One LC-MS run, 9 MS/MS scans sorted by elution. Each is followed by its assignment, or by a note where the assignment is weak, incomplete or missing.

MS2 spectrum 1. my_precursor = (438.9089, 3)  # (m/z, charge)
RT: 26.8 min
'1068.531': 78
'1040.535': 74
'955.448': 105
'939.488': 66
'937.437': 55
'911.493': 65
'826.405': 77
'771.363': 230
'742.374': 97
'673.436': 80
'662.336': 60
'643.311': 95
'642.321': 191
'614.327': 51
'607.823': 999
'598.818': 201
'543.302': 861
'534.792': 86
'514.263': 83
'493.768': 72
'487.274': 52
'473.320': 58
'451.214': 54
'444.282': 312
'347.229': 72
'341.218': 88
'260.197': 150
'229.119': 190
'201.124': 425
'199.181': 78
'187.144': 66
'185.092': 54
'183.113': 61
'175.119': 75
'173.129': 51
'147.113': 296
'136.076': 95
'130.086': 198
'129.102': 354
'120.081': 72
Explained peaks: y10(2+) 607.823 | y9(2+) 543.302 | a2 201.124 | y1-18 129.102 | y4 444.282 | y1 147.113 | y10-18(2+) 598.818 | y1-17 130.086 | b2 229.119 | y2 260.197 | b6 742.374 | y9-17(2+) 534.792 | internal-EVRE 514.263 | y3 347.229 | y8(2+) 493.768 | internal-PS 185.092
ID: VEVREEQPSLK as its M+1 isotope
Reliability: 0.99

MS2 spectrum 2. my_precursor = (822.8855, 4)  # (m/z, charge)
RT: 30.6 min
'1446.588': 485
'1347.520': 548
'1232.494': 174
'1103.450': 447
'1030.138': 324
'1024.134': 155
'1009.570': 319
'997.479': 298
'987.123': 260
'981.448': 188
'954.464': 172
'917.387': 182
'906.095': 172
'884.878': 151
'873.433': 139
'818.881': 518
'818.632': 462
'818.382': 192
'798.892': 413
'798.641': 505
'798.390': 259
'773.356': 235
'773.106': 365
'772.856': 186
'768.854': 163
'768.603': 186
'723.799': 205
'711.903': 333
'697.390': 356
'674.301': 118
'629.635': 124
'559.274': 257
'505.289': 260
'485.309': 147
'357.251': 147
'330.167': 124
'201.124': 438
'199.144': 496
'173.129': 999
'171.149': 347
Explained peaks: a2 173.129 | p-17(4+) iso1 818.881 | p-98(4+) iso1 798.641 | p-17(4+) 818.632 | b2 201.124 | p-98(4+) iso2 798.892 | y26(4+) iso1 773.106 | y6 697.390 | y13(2+) 711.903 | y26(3+) 1030.138 | y9 1009.570 | y25(3+) 987.123 | y9(2+) 505.289 | p-98(4+) 798.390 | y26(4+) iso2 773.356 | p-18(4+) 818.382 | y26(4+) 772.856 | y23(3+) 906.095 | b15-98(2+) 884.878 | y4 485.309 | y3 357.251 | y16(3+) 629.635 | b3 330.167 | b6 674.301
ID: SLENETLNKEEDC[Carbamidomethyl]HS[Phospho]PTSKPSKPDQPLK
Reliability: 0.75
Other possibilities: another sequence or form (prob. 0.25)

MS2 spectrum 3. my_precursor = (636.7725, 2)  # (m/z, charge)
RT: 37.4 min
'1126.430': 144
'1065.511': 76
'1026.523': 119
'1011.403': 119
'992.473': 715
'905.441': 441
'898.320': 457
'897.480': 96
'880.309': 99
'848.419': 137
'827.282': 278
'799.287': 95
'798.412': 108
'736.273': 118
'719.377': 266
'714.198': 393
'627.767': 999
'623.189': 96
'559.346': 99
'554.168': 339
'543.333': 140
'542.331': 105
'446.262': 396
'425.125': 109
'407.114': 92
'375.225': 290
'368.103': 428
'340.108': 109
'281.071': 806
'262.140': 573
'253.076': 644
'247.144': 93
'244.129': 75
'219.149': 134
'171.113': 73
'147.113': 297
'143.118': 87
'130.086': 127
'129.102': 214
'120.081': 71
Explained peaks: p-18(2+) 627.767 | b2 281.071 | y9 992.473 | a2 253.076 | y2 262.140 | b8 898.320 | y8 905.441 | b3 368.103 | y4 446.262 | b6 714.198 | b5 554.168 | y1 147.113 | y3 375.225 | b7 827.282 | y6 719.377 | y1-18 129.102 | b10 1126.430 | y7 848.419 | y1-17 130.086 | b9 1011.403 | b4 425.125 | a3 340.108 | y5 559.346 | b8-18 880.309 | a7 799.287 | b4-18 407.114 | y2-18 244.129
ID: C[Pyro-carbamidomethyl]HSGEC[Carbamidomethyl]IALDK
Reliability: 0.75
Other possibilities: another sequence or form (prob. 0.25)

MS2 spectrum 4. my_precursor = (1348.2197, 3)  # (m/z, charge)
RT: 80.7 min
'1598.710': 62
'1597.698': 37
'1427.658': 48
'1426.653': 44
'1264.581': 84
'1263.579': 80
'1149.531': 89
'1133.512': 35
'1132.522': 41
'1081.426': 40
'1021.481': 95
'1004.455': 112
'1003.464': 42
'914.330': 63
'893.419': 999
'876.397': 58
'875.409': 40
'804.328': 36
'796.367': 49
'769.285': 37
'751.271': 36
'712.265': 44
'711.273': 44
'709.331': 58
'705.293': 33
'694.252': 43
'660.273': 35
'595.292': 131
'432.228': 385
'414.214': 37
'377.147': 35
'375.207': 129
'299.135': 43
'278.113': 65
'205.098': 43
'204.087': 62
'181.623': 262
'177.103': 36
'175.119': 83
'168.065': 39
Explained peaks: y8 893.419 | y4 432.228 | y5 595.292 | y3 375.207 | y9-17 1004.455 | y9 1021.481 | y10 1149.531 | y11 iso1 1264.581 | y11 1263.579 | internal-NY 278.113 | b9-18 914.330 | y14 iso1 1598.710 | y8-17 876.397 | y6 709.331 | y7 796.367 | y12 iso1 1427.658 | y12 1426.653 | b7 712.265 | b2 205.098 | internal-PSN 299.135 | b7-18 694.252 | y9-18 1003.464 | y10-17 1132.522 | y8-18 875.409 | y14 1597.698 | b8 769.285 | a2 177.103 | b8-18 751.271 | b4 377.147
ID: GFGDGYN[Deamidated]GYGGGPGGNYGSGNYNDFGNYNQQPSNYGPMK
Reliability: 0.75
Other possibilities: another sequence or form (prob. 0.25)

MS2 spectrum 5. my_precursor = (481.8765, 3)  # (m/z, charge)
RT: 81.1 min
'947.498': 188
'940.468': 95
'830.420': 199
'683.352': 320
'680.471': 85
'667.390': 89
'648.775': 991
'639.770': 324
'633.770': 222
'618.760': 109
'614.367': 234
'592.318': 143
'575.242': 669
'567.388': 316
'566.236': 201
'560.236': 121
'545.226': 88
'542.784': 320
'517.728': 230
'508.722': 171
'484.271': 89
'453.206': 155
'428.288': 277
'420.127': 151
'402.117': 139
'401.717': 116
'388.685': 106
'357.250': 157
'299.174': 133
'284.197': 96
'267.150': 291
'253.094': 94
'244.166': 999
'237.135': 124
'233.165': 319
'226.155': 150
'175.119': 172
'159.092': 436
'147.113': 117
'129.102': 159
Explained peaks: y10(2+) 648.775 | y9(2+) 575.242 | y10-18(2+) 639.770 | a2 267.150 | y8(2+) 517.728 | y9-18(2+) 566.236 | y1 175.119 | y8-18(2+) 508.722 | y7(2+) 453.206
ID: FFDEESYSLLR with a calcium ion in place of two protons (+37.947 Da) (unlocalised)
Reliability: 0.90

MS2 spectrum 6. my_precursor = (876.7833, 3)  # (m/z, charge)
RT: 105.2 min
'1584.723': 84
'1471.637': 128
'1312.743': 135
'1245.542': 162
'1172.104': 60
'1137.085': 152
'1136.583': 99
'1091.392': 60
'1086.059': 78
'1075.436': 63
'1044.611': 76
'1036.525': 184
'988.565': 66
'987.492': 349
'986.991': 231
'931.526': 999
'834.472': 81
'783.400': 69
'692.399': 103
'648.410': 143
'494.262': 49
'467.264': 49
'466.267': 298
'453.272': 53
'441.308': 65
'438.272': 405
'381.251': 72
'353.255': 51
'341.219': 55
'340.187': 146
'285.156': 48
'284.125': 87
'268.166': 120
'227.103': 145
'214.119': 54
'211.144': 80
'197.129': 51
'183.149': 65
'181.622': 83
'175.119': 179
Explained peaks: y9 931.526 | y4 438.272 | y9(2+) 466.267 | b12 1245.542 | internal-PEL 340.187 | internal-PE 227.103 | y6 648.410 | b14 1471.637 | b3 268.166 | y13(2+) 692.399 | internal-PGE 284.125 | b15 1584.723 | y8 834.472 | internal-IP 211.144 | y10 1044.611 | b4 381.251 | internal-IP-28 183.149 | y3 341.219 | internal-PELL 453.272 | a4 353.255 | internal-PGEPL 494.262
ID: GIPLPTGDTS[Phospho]PEPELLPGEPLPPPK
Reliability: 0.80
Other possibilities: GIPLPTGDT[Phospho]SPEPELLPGEPLPPPK (prob. 0.05); another sequence or form (prob. 0.15)
These differ only in where the modification sits.

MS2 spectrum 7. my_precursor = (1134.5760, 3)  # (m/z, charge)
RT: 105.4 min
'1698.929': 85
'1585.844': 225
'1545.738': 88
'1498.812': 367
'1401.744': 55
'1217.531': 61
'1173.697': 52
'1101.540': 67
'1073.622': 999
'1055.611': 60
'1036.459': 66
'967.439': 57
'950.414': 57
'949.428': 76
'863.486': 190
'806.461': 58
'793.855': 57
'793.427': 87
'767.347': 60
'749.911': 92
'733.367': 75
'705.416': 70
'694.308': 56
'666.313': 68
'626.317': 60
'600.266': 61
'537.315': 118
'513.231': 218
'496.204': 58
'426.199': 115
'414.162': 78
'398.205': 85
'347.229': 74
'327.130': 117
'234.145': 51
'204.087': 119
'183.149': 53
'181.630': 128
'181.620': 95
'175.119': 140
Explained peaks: y11 1073.622 | y15 1498.812 | y16 1585.844 | y9 863.486 | y11(2+) 537.315 | internal-PDN 327.130 | internal-PDNV 426.199 | y15(2+) 749.911 | y16(2+) 793.427 | y17 1698.929 | internal-SPDN 414.162 | b9-18 949.428 | y3 347.229 | y7 705.416 | a6 666.313 | b10-18 1036.459 | b11 1217.531 | y11-18 1055.611 | y8 806.461 | b9 967.439 | b9-17 950.414 | b6 694.308 | y2 234.145
ID: YSLNTDSSVSYIDSAVISPDNVPLGTGTSILSK as its M+1 isotope
Reliability: 0.90

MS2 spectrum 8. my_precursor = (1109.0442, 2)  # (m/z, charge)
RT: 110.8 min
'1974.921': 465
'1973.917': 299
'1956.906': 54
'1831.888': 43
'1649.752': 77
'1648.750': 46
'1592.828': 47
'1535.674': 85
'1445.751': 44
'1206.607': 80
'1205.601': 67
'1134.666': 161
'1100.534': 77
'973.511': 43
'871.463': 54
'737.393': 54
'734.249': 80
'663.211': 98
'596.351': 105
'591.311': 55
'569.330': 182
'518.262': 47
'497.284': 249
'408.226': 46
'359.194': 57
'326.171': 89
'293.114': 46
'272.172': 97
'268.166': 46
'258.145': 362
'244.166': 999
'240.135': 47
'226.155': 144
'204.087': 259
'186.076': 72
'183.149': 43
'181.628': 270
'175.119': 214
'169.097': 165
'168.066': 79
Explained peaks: y2 244.166 | b17 iso1 1974.921 | b17 1973.917 | y5 569.330 | y2-18 226.155 | internal-PID 326.171 | b13 1535.674 | b14 iso1 1649.752 | p-17(2+) 1100.534 | y3 359.194 | b17-17 1956.906 | y14 1592.828 | b2 293.114 | b14 1648.750 | y13 1445.751
ID: EYFGQFGEIEAIELPIDPK with a sodium ion in place of a proton (+21.982 Da) (unlocalised)
Reliability: 0.40
Other possibilities: another sequence or form (prob. 0.60)

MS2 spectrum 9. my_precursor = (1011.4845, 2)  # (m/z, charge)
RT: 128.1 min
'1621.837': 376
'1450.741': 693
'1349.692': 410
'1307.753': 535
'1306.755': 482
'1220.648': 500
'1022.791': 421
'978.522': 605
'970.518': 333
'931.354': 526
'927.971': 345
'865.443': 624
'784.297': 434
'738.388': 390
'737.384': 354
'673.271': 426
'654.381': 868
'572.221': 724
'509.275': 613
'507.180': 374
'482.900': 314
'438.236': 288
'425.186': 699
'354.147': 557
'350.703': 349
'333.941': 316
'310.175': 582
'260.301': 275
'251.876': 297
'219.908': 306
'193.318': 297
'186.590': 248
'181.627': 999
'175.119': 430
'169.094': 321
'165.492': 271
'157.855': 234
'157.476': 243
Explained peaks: b5 572.221 | b4 425.186 | y12 1450.741 | y7 865.443 | y4 509.275 | y8 978.522 | y2 310.175 | b3 354.147 | b8 931.354 | y10 1220.648 | b7-18 784.297 | b6 673.271 | y11 1349.692 | y6 737.384 | y3 438.236
ID: C[Pyro-carbamidomethyl]PLAM[Oxidation]TEELLQDLAQYK
Reliability: 0.70
Other possibilities: another sequence or form (prob. 0.30)

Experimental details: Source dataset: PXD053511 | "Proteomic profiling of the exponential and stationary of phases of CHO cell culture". Taxon: Cricetulus griseus. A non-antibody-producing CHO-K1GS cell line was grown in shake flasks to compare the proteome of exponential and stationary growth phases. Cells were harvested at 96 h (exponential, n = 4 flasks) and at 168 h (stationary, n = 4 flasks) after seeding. Conditions of this sample: strain: CHO-K1GS (non-antibody producing); material: cell pellet; medium: CD FortiCHO with 4 mM L-glutamine; treatment: cycloheximide before harvest; dose: 100 µg/ml for 5 min; time: 96 h (exponential phase). Enzyme: trypsin. Spectra were recorded on Orbitrap Eclipse using HCD fragmentation.